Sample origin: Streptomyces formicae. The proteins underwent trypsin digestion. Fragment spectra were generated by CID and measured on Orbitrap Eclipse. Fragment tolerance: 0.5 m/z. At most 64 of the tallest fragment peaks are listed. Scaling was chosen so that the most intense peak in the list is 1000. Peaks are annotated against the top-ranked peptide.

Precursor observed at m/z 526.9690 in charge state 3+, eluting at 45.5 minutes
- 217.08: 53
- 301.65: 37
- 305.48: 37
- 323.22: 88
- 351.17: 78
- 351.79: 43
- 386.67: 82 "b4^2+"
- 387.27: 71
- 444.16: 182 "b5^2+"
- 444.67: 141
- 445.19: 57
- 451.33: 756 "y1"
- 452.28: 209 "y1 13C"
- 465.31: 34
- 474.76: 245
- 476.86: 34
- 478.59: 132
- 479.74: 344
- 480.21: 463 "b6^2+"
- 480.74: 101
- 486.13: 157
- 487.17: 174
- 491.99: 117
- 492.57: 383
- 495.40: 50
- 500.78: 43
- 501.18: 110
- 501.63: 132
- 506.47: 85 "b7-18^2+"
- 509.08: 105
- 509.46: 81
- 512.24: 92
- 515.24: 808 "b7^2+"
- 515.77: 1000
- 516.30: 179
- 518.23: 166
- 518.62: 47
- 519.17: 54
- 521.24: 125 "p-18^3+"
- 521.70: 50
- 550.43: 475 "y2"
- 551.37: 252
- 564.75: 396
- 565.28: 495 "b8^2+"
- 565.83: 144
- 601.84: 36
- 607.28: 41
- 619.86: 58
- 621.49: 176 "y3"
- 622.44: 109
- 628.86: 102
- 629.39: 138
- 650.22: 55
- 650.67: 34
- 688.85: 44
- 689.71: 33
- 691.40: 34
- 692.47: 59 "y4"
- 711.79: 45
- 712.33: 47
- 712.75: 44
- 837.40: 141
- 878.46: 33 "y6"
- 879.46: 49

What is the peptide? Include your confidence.
* [TMTpro]-HC[Carbamidomethyl]VADAAVK[TMTpro] (prob. 99%)

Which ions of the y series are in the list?
y1, y2, y3, y4 and y6.

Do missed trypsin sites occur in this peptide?
It has none.

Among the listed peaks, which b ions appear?
b4, b5, b6, b7 and b8.

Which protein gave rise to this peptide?
Repressor CsoR of the copZA operon (KY5_3815, A0A291QBJ4), residues 89 to 97.